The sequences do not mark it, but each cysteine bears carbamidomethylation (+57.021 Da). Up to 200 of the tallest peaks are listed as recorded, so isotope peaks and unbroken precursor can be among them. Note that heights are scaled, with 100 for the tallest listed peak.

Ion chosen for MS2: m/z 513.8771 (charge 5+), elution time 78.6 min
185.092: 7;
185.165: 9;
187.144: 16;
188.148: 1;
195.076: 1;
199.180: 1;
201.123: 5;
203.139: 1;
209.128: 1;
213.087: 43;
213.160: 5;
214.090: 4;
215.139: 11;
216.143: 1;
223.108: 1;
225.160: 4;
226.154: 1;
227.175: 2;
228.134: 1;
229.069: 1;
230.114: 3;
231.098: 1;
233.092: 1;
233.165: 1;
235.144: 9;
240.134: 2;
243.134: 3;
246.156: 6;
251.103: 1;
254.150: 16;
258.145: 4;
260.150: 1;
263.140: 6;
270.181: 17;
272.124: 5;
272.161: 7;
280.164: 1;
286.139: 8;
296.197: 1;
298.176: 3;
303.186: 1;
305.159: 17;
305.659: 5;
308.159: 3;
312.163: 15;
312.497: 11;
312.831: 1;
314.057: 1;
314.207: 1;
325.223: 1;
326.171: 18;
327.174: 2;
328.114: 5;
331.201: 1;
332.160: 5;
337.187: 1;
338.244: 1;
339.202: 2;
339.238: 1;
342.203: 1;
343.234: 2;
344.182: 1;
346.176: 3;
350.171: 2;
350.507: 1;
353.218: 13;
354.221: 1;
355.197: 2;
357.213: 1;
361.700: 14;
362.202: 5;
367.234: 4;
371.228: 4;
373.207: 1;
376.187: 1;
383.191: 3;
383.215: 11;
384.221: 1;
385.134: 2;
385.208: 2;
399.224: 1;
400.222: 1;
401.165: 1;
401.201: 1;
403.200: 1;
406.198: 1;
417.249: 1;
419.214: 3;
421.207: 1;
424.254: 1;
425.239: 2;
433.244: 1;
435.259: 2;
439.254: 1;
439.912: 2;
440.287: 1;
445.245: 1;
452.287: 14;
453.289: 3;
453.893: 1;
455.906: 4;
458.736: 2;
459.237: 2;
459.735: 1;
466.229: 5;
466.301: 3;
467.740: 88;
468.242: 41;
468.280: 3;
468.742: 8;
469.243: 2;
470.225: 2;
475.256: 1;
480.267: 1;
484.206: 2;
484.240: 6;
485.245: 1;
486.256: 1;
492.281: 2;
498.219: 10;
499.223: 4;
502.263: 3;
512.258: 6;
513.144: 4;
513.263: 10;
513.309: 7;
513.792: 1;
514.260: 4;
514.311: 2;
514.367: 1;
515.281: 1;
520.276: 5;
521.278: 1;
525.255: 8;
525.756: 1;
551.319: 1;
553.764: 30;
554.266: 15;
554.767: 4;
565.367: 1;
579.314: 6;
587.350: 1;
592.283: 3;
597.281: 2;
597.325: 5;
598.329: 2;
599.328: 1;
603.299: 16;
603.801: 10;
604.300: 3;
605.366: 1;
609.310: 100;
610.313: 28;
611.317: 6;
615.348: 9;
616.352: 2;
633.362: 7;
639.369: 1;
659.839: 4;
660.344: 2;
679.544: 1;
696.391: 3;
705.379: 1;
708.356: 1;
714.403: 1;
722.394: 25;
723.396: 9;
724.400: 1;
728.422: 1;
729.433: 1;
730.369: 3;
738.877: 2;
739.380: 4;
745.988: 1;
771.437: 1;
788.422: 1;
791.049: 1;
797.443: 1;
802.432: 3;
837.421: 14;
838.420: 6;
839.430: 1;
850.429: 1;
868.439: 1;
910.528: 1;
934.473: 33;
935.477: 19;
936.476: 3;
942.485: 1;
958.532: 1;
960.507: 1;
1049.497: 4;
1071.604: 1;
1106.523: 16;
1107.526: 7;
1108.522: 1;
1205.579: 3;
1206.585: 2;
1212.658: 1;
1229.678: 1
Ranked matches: {"GLVYSIIETLGTLVGDPDLPEHAR": "confident"}
Formula: C115H185N29O37
Explained intensity: 78%
Bond coverage: 16 of 23
Organism: Cupriavidus necator
Precursor neutral mass: 2564.349 Da
Explained peaks: 609.310: y5 | 467.740: y8^2 | 213.087: DP internal | 468.242: y8^2 iso1 | 934.473: y8 | 553.764: y10^2 | 610.313: y5 iso1 | 722.394: y6 | 935.477: y8 iso1 | 326.171: PDL internal | 270.181: b3 | 305.159: y5^2 | 1106.523: y10 | 187.144: TL-CO internal | 603.299: y11^2 | 254.150: TLG-H2O internal | 312.163: y8^3 | 554.266: y10^2 iso1 | 837.421: y7 | 361.700: y6^2 | 215.139: TL internal | 312.497: y8^3 iso1 | 383.215: y3 | 603.801: y11^2 iso1 | 615.348: b6-H2O | 723.396: y6 iso1 | 235.144: VY-CO internal | 185.165: LV-CO internal | 468.742: y8^2 iso2 | 525.255: y9^2 | 185.092: DP-CO internal | 633.362: b6 | 1107.526: y10 iso1 | 272.161: TLG internal | 246.156: y2 | 263.140: VY internal | 512.258: y4 | 611.317: y5 iso2 | 838.420: y7 iso1 | 272.124: VGD internal | 201.123: SI internal | 362.202: y6^2 iso1 | 328.114: DPD internal | 332.160: VYS-H2O internal | 520.276: b5 | 305.659: y5^2 iso1 | 213.160: LV internal | 554.767: y10^2 iso2 | 659.839: y12^2 | 371.228: GTLV internal | 214.090: DP internal iso1 | 1049.497: y9 | 730.369: y14-NH3^2 | 604.300: y11^2 iso2 | 502.263: b5-H2O | 419.214: y7^2 | 936.476: y8 iso2 | 243.134: IE internal | 592.283: y5-NH3 | 385.208: LVGD internal | 385.134: GDPD internal | 660.344: y12^2 iso1 | 469.243: y8^2 iso3 | 327.174: PDL internal iso1 | 492.281: a5 | 350.171: VYS internal | 227.175: II internal | 459.237: y8-H2O^2 iso1 | 738.877: y14^2 | 458.736: y8-H2O^2 | 616.352: b6-H2O iso1 | 344.182: IET internal | 521.278: b5 iso1 | 199.180: II-CO internal | 605.366: a6 | 231.098: ET internal | 433.244: b4 | 1108.522: y10 iso2 | 1071.604: b10-H2O | 314.207: SII internal | 525.756: y9^2 iso1 | 839.430: y7 iso2 | 724.400: y6 iso2 | 296.197: SII-H2O internal | 401.201: ETLG internal | 251.103: YS internal | 233.092: YS-H2O internal | 312.831: y8^3 iso2 | 1229.678: b12-H2O | 958.532: b9-H2O | 459.735: y8-H2O^2 iso2 | 188.148: TL-CO internal iso1 | 216.143: TL internal iso1 | 373.207: TLGT internal | 384.221: y3 iso1 | 223.108: YS-CO internal

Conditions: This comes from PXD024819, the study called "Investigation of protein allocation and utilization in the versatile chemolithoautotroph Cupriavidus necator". Taxonomy: Cupriavidus necator H16. The sample: strain: H16 (DSM 428); genome: GCA_000009285.2; material: whole cells; setting: chemostat steady state; medium: minimal medium, ammonium limitation (fructose carbon source); dilution rate: 0.20 per hour. Enzymatic digestion was performed using trypsin. For these measurements the instrument was Q Exactive HF and fragmentation was done by HCD.